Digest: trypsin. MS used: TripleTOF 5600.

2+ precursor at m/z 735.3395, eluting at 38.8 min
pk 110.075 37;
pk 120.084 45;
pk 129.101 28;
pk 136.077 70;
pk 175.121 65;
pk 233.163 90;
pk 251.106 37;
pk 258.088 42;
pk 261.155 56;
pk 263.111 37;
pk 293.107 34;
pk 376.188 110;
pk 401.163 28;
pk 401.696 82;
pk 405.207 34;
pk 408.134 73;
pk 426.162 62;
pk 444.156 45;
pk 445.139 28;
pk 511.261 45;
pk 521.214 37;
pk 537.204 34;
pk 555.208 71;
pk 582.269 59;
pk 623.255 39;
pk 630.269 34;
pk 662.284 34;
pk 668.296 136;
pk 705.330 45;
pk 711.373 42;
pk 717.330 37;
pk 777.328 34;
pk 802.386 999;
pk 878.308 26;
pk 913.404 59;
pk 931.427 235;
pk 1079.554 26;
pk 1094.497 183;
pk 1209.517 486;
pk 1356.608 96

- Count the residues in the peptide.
  12 residues in total.

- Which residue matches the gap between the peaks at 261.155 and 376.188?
  A residue mass of 115.027, that of aspartate (D), matches the observed gap of 115.033.

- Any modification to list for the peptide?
  Yes, the peptide bears carbamidomethylation on C7.

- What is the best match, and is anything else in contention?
  IFDYEPC[Carbamidomethyl]GEIAR - 0.99

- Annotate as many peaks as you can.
  imm(F) 120.084, imm(Y) 136.077, y1 175.121, a2 233.163, PC[Carbamidomethyl] internal 258.088, b2 261.155, b3 376.188, y7^2+ 401.696, FDY internal 426.162, EPC[Carbamidomethyl]G internal 444.156, FDYE internal 555.208, b5 668.296, y6 705.330, y7 802.386, y8-18 913.404, y8 931.427, y9 1094.497, y10 1209.517, y11 1356.608

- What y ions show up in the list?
  y1, y6, y7, y8, y9, y10 and y11.

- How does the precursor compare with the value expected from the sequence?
  -0.8 ppm, based on a calculated m/z of 735.3401.